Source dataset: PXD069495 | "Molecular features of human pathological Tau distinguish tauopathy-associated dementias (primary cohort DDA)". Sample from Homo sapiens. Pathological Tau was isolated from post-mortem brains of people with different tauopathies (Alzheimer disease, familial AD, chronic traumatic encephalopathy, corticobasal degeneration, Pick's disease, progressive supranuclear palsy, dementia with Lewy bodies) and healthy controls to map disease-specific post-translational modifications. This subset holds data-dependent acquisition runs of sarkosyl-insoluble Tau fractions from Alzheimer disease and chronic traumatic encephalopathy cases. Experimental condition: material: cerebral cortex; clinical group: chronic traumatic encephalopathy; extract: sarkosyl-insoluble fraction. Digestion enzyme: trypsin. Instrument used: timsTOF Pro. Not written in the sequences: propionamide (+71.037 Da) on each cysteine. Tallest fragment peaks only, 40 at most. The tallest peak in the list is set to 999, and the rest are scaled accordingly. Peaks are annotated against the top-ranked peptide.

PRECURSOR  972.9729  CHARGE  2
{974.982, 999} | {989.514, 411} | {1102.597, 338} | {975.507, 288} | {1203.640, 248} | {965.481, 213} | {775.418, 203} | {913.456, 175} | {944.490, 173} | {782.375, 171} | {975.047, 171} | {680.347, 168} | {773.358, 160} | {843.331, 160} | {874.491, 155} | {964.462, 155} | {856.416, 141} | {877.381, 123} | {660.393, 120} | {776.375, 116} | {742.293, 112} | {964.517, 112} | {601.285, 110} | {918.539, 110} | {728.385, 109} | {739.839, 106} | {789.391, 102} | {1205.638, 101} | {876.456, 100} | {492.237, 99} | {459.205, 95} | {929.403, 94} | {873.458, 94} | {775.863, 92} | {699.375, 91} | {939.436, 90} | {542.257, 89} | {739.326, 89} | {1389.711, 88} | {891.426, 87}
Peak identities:
- 660.393: y6
- 775.418: y7
- 874.491: y8
- 989.514: y9
- 1102.597: y10
- 1203.640: y11
- 1389.711: y13
- 782.375: y14²⁺
- 742.293: b6
- 843.331: b7
- 964.462: p-NH3²⁺
Match: SFFCDATLDVDGETLIK (confidence 99%)
Modifications: only the fixed ones | Chemical formula: C86H133N19O30S | Monoisotopic mass: 1943.9186 Da | Precursor mass error: +6.5 ppm | Share of listed intensity explained: 32% | Bonds covered: 8 of 16 | Species: Homo sapiens | Neutral mass: 1943.931 Da